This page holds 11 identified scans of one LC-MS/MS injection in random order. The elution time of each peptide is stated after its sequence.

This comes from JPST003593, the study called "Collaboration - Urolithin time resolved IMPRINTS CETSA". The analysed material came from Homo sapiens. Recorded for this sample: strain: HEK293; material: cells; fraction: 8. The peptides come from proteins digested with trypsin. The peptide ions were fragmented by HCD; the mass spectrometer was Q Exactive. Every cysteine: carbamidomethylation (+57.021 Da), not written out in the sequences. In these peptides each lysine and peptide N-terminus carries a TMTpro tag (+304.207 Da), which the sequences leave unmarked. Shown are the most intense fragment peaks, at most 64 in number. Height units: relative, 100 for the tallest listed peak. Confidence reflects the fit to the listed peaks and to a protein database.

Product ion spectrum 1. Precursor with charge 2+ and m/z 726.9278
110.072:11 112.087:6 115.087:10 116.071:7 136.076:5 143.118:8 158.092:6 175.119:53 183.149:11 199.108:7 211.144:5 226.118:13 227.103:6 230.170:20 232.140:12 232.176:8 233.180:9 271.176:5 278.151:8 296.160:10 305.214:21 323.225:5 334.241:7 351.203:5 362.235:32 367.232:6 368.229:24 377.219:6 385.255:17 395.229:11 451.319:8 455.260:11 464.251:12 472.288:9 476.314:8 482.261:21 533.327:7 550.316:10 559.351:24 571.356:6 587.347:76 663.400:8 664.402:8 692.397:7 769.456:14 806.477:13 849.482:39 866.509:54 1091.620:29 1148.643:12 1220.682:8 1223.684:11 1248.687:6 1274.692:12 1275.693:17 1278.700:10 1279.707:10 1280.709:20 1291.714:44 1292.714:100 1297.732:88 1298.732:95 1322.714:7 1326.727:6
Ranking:
* GPQPPTVSPIR: very strong, 99%
Fragment annotation:
112.087,immonium R-NH3
158.092,y1-NH3
175.119,y1
271.176,y2-NH3
278.151,PPT-H2O internal
296.160,PPT internal
305.214,cleaved tag
334.241,a1
362.235,b1
368.229,y3-NH3
385.255,y3
395.229,PPTV internal
455.260,y4-NH3
472.288,y4
482.261,PPTVS internal
559.351,a3
571.356,y5
587.347,b3
769.456,y7
849.482,y8-NH3
866.509,y8
1091.620,y10
Recorded at 40.6 min

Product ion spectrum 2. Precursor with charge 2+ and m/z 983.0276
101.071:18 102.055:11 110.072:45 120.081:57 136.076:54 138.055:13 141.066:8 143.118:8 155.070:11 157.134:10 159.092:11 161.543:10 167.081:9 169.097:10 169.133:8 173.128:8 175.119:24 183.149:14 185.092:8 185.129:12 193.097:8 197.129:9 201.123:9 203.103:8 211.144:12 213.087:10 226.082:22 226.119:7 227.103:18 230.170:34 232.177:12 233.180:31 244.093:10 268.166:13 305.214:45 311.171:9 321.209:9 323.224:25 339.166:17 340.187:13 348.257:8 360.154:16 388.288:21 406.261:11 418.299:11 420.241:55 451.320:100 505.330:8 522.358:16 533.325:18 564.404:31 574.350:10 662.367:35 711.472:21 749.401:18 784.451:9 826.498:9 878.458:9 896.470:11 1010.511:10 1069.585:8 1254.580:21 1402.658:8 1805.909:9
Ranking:
* DLESFNEDFLK: very strong, 99%
Fragment annotation:
102.055,immonium E
120.081,immonium F
305.214,cleaved tag
420.241,b1
451.320,y1
505.330,a2
533.325,b2
564.404,y2
662.367,b3
711.472,y3
749.401,b4
826.498,y4
878.458,b5-H2O
896.470,b5
1010.511,b6
1069.585,y6
1254.580,b8
Recorded at 62.6 min

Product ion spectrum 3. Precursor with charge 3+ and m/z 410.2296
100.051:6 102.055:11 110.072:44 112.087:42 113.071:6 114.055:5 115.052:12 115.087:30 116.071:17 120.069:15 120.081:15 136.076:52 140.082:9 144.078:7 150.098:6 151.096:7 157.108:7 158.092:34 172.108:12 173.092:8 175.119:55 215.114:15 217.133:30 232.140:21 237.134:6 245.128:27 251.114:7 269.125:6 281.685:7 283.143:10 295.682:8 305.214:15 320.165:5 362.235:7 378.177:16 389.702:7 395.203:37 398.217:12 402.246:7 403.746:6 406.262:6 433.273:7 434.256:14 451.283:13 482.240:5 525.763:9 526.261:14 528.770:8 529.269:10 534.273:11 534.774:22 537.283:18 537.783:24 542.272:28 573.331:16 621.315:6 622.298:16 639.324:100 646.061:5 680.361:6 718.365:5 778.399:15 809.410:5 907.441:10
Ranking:
* ERPFYGR: very strong, 99%
Fragment annotation:
102.055,immonium E
112.087,immonium R-NH3
120.081,immonium F
136.076,immonium Y
157.108,y1-H2O
158.092,y1-NH3
175.119,y1
215.114,y2-NH3
217.133,PF-CO internal
232.140,y2
245.128,PF internal
295.682,b2++
305.214,cleaved tag
320.165,y5++
378.177,y3-NH3
389.702,y6-NH3++
395.203,y3
398.217,y6++
406.262,a1
434.256,b1
542.272,y4
573.331,b2-NH3
622.298,y5-NH3
639.324,y5
778.399,y6-NH3
Recorded at 28.2 min

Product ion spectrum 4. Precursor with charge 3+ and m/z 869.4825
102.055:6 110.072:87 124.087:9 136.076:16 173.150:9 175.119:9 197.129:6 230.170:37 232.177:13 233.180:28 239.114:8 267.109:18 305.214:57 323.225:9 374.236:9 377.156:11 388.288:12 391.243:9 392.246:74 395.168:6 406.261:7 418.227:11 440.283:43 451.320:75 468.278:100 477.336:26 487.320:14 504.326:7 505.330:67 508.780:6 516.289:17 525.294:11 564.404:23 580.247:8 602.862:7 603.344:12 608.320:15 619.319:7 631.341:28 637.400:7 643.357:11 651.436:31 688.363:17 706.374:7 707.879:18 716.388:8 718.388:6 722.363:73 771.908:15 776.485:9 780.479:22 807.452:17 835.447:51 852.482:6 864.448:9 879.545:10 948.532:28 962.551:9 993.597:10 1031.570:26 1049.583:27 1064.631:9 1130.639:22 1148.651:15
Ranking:
* SSENILTVHEQANVESLK: very strong, 99%
Fragment annotation:
102.055,immonium E
110.072,immonium H
239.114,HE-CO internal
267.109,HE internal
305.214,cleaved tag
377.156,HEQ-H2O internal
392.246,b1
395.168,HEQ internal
451.320,y1
564.404,y2
608.320,b3
643.357,b9++
651.436,y3
707.879,b10++
722.363,b4
771.908,b11++
780.479,y4
807.452,a5
835.447,b5
864.448,b13++
879.545,y5
948.532,b6
993.597,y6
1031.570,b7-H2O
1049.583,b7
1064.631,y7
1130.639,b8-H2O
1148.651,b8
Recorded at 46.7 min

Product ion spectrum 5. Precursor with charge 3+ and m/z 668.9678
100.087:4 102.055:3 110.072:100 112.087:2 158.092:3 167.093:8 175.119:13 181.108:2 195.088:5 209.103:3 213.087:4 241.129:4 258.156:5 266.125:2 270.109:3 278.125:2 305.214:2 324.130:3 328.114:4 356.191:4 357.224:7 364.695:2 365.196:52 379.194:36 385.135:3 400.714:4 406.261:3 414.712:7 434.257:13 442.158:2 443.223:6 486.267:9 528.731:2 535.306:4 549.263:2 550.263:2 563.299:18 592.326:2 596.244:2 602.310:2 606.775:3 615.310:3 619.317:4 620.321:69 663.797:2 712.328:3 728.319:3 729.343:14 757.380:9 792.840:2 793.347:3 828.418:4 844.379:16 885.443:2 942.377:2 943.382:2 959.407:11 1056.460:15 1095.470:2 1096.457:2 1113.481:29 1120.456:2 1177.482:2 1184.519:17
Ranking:
* EEGHAGPDDNEEVM(ox)R: very strong, 99%
Fragment annotation:
102.055,immonium E
110.072,immonium H
112.087,immonium R-NH3
158.092,y1-NH3
167.093,GH-CO internal
175.119,y1
181.108,HA-CO internal
195.088,GH internal
209.103,HA internal
213.087,PD internal
258.156,y2-CH4SO
266.125,GHA internal
270.109,GPD internal
305.214,cleaved tag
324.130,EGH internal
328.114,PDD internal
357.224,y3-CH4SO
379.194,b4++
385.135,GPDD internal
406.261,a1
414.712,b5++
434.257,b1
442.158,PDDN internal
443.223,b6++
486.267,y4-CH4SO
535.306,a2
549.263,b8++
550.263,y4
563.299,b2
592.326,a3
602.310,b3-H2O
606.775,b9++
615.310,y5-CH4SO
620.321,b3
663.797,b10++
728.319,b11++
757.380,b4
792.840,b12++
793.347,y6
828.418,b5
844.379,y7-CH4SO
885.443,b6
959.407,y8-CH4SO
1056.460,y9-CH4SO
1113.481,y10-CH4SO
1120.456,y9
1177.482,y10
1184.519,y11-CH4SO
Recorded at 23.8 min

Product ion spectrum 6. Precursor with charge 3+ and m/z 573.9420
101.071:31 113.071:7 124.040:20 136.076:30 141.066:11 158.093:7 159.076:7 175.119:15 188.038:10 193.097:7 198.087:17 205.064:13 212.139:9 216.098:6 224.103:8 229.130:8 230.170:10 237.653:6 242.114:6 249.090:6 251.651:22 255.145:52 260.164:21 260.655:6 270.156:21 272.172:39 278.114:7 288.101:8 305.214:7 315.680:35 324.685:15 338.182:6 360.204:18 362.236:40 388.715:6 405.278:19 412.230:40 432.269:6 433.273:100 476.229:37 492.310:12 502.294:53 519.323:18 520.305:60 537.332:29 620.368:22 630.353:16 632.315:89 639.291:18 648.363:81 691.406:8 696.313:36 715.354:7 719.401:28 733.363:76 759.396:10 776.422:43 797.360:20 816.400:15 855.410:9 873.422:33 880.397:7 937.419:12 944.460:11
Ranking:
* GASQAGM(ox)TGYGM(ox)PR: very strong, 99%
Fragment annotation:
101.071,immonium Q
136.076,immonium Y
141.066,AS-H2O internal
158.093,y1-NH3
159.076,AS internal
175.119,y1
198.087,SQ-H2O internal
205.064,GM(ox) internal
216.098,SQ internal
249.090,M(ox)T internal
255.145,y2-NH3
272.172,y2
278.114,GYG internal
305.214,cleaved tag
362.236,b1
405.278,a2
412.230,y4-CH4SO
433.273,b2
476.229,y4
492.310,a3
502.294,b3-H2O
520.305,b3
620.368,a4
630.353,b4-H2O
632.315,y6-CH4SO
639.291,y5
648.363,b4
691.406,a5
696.313,y6
719.401,b5
733.363,y7-CH4SO
759.396,b6-NH3
776.422,b6
797.360,y7
880.397,y8-CH4SO
937.419,y9-CH4SO
Recorded at 27.1 min

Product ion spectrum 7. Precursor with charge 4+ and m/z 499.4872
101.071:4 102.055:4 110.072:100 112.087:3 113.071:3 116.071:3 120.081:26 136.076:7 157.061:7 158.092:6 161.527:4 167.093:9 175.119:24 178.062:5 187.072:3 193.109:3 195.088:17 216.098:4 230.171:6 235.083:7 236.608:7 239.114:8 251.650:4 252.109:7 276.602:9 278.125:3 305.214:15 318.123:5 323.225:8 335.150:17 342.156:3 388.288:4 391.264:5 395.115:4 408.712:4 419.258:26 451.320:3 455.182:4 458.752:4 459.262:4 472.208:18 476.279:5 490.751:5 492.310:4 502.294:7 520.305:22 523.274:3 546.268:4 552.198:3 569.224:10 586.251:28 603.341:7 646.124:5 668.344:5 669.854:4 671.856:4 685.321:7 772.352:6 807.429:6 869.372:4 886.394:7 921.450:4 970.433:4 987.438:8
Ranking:
* NTM(ox)FGHTNSVNHCR: very strong, 99%
Fragment annotation:
110.072,immonium H
112.087,immonium R-NH3
120.081,immonium F
158.092,y1-NH3
167.093,GH-CO internal
175.119,y1
195.088,GH internal
216.098,TN internal
236.608,y3++
239.114,HT internal
252.109,NH internal
305.214,cleaved tag
318.123,y2-NH3
335.150,y2
342.156,FGH internal
391.264,a1
419.258,b1
455.182,y3-NH3
472.208,y3
492.310,a2
502.294,b2-H2O
520.305,b2
546.268,b7-H2O++
569.224,y4-NH3
586.251,y4
603.341,b3-CH4SO
685.321,y5
772.352,y6
807.429,b5-CH4SO
869.372,y7-NH3
886.394,y7
987.438,y8
Recorded at 20.9 min

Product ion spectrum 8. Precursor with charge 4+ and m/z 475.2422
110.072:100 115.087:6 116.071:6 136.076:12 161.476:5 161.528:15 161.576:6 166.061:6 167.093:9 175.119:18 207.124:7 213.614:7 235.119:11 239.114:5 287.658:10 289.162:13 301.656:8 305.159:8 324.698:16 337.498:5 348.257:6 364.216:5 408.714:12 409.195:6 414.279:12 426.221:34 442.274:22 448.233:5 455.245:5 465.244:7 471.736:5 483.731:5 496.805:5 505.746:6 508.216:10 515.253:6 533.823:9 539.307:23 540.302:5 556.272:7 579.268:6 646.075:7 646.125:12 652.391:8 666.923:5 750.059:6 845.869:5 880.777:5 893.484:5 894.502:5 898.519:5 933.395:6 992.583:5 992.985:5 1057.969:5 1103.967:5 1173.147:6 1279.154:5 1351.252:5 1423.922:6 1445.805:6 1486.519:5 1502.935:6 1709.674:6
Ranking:
* CHTTHSM(ox)ALIHNR: very strong, 99%
Fragment annotation:
110.072,immonium H
175.119,y1
213.614,y3++
289.162,y2
301.656,b2++
409.195,y3-NH3
426.221,y3
465.244,b1
505.746,b6-H2O++
539.307,y4
579.268,b7-H2O++
652.391,y5
Recorded at 18.2 min

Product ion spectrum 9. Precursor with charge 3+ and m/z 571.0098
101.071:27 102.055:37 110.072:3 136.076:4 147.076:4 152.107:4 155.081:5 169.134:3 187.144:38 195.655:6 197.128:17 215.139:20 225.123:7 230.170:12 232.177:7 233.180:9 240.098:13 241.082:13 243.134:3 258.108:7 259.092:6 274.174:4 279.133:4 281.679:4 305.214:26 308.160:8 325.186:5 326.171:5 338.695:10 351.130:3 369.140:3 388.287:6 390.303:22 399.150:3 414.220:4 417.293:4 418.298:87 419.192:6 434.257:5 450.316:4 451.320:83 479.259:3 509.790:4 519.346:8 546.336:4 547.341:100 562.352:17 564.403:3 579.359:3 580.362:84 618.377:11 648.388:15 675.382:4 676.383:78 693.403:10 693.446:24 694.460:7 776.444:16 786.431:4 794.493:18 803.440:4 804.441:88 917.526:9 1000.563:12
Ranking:
* IEEQLTLEK: very strong, 99%
Fragment annotation:
101.071,immonium Q
102.055,immonium E
187.144,LT-CO internal
197.128,LT-H2O internal
215.139,LT internal
225.123,LE-H2O internal
240.098,EQ-H2O internal
241.082,EE-H2O internal
243.134,LE internal
258.108,EQ internal
259.092,EE internal
281.679,y2-H2O++
305.214,cleaved tag
390.303,a1
418.298,b1
451.320,y1
519.346,a2
547.341,b2
562.352,y2-H2O
580.362,y2
648.388,a3
676.383,b3
693.446,y3
776.444,a4
786.431,b4-H2O
794.493,y4
804.441,b4
917.526,b5
1000.563,b6-H2O
Recorded at 51.2 min

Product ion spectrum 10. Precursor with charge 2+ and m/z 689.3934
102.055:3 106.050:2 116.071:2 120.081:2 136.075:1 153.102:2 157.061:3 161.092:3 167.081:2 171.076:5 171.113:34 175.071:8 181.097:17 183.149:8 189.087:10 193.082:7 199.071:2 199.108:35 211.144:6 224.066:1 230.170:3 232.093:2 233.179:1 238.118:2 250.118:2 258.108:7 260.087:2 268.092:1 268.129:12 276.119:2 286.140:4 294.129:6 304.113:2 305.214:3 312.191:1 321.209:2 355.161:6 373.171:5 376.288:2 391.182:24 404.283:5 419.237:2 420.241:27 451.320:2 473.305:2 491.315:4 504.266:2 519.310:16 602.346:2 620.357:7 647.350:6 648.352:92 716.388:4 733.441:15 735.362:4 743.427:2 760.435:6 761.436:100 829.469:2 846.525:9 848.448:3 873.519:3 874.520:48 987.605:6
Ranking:
* DVELLLPTSS: very strong, 99%
Fragment annotation:
102.055,immonium E
106.050,y1
161.092,TS-CO internal
171.076,TS-H2O internal
171.113,PT-CO internal
175.071,y2-H2O
181.097,PT-H2O internal
183.149,LP-CO internal
189.087,TS internal
193.082,y2
199.108,PT internal
211.144,LP internal
268.129,PTS-H2O internal
276.119,y3-H2O
286.140,PTS internal
294.129,y3
305.214,cleaved tag
312.191,LPT internal
373.171,y4-H2O
391.182,y4
420.241,b1
491.315,a2
504.266,y5
519.310,b2
620.357,a3
648.352,b3
733.441,a4
743.427,b4-H2O
761.436,b4
846.525,a5
874.520,b5
987.605,b6
Recorded at 68.6 min

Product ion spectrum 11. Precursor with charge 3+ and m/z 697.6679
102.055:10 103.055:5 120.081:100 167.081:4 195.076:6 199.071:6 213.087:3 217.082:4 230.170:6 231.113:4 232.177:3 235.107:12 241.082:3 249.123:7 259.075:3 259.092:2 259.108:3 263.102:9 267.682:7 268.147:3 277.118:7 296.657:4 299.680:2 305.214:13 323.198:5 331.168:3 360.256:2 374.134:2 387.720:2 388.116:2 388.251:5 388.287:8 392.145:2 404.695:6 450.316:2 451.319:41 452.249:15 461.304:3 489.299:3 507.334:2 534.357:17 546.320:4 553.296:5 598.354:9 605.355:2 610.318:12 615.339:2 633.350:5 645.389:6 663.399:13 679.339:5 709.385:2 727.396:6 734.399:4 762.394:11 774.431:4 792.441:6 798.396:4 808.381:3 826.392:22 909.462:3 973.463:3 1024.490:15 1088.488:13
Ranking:
* M(ox)TGSEFDFEEM(ox)K: very strong, 99%
Fragment annotation:
102.055,immonium E
120.081,immonium F
199.071,SE-H2O internal
217.082,SE internal
235.107,FD-CO internal
241.082,EE-H2O internal
249.123,EF-CO internal
259.092,EE internal
259.108,EF-H2O internal
263.102,FD internal
267.682,y2-CH4SO++
277.118,EF internal
299.680,y2++
305.214,cleaved tag
374.134,EFD-H2O internal
392.145,EFD internal
451.319,y1
452.249,b1
489.299,b2-CH4SO
534.357,y2-CH4SO
546.320,b3-CH4SO
553.296,b2
598.354,y2
610.318,b3
633.350,b4-CH4SO
663.399,y3-CH4SO
679.339,b4-H2O
709.385,y3-H2O
727.396,y3
762.394,b5-CH4SO
792.441,y4-CH4SO
798.396,a5
808.381,b5-H2O
826.392,b5
909.462,b6-CH4SO
973.463,b6
1024.490,b7-CH4SO
1088.488,b7
Recorded at 47.7 min